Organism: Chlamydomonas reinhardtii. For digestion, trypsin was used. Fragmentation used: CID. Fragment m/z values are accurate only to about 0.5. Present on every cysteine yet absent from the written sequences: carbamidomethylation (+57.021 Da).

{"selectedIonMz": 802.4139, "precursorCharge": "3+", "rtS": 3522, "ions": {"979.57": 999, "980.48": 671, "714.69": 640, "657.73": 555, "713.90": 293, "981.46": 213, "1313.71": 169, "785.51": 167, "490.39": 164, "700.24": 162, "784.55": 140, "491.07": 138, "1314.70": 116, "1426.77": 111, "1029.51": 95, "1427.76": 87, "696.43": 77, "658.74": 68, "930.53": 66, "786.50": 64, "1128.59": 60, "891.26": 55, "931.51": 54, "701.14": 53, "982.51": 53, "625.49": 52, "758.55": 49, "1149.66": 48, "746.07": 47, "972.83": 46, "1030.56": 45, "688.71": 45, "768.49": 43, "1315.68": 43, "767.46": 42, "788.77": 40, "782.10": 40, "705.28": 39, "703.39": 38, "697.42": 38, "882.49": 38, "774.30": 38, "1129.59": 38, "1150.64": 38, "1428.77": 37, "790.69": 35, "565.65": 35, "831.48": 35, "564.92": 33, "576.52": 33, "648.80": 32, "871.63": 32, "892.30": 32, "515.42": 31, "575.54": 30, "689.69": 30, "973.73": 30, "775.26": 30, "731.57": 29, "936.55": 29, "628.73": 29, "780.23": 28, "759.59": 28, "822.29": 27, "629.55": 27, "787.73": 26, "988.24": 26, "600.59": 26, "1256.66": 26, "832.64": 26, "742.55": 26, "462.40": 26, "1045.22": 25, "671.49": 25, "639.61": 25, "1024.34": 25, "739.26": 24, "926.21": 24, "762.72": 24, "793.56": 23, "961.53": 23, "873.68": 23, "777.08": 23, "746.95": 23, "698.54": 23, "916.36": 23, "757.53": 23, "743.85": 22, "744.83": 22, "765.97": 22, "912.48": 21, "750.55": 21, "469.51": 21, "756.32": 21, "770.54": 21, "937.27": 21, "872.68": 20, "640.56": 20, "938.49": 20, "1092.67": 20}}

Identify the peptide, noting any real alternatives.
ATGESSGLQVVVQGIPWAYTWR
Est. probability: 99%

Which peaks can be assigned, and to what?
y_7(2+) (490.39) | b_14(2+) (657.73) | y_5 (696.43) | y_5+i (697.42) | b_8 (703.39) | b_15(2+) (713.90) | b_9 (831.48) | y_6 (882.49) | b_10-18 (912.48) | b_10 (930.53) | y_7-18 (961.53) | y_7 (979.57) | y_7+i (980.48) | b_11 (1029.51) | b_11+i (1030.56) | y_8 (1092.67) | b_12 (1128.59) | b_12+i (1129.59) | y_9 (1149.66) | y_9+i (1150.64) | b_13 (1256.66) | b_14 (1313.71) | b_14+i (1314.70) | b_15 (1426.77) | b_15+i (1427.76)

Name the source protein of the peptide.
Gbp1p (GBP1, Q39568), residues 136 to 157.

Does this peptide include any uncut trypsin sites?
No missed sites.

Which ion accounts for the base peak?
Assignment for m/z 979.57: y_7, i.e. the last 7 residues (PWAYTWR), charge 1+.

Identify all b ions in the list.
b8, b9, b10, b11, b12, b13, b14 and b15.